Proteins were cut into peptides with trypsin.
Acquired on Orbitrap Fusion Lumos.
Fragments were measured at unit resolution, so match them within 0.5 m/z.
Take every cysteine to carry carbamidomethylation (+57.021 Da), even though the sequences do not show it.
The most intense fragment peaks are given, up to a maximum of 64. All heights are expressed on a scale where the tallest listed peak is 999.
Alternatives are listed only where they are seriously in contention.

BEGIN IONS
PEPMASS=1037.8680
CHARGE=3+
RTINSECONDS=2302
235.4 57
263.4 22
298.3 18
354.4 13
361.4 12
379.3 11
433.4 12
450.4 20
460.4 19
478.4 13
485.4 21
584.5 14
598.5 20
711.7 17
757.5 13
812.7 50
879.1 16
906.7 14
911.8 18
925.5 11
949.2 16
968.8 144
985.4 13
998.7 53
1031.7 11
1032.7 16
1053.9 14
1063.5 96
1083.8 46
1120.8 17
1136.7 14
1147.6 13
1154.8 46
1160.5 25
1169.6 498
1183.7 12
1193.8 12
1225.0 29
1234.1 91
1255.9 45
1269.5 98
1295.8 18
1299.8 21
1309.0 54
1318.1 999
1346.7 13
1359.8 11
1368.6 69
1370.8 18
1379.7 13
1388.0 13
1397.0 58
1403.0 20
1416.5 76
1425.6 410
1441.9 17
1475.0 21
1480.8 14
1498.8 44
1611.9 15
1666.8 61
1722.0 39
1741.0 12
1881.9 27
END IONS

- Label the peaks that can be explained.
  485.4 y5, 812.7 y8 +TLL, 968.8 y10 +GV, 1083.8 y11 +D, 1154.8 y12 +A, 1255.9 y13 +T, 1498.8 y15 +GW, 998.7 y19++, 1063.5 y20++ +E, 1169.6 y22++ +PD, 1234.1 y23++ +E, 1269.5 y24++ +A, 1318.1 y25++ +P, 1368.6 y26++ +T, 1397.0 y27++ +G, 1425.6 y28++ +G, 1475.0 y29++ +V, 263.4 b2 +YV, 478.4 b5 +GGT, 1160.5 y22-H2O++, 1225.0 y23-H2O++, 1309.0 y25-H2O++, 1416.5 y28-H2O++, 235.4 a2

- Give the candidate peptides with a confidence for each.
  YVGGTPAEPDEVRELGWTADGVTLLGGPVR
Certainty: high, 99%

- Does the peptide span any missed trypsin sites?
  Yes, 1; the enzyme did not cut after R13.

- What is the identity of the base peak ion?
  The peak at m/z 1318.1 comes from y25++, that is, the last 25 residues (PAEPDEVRELGWTADGVTLLGGPVR), charge 2+.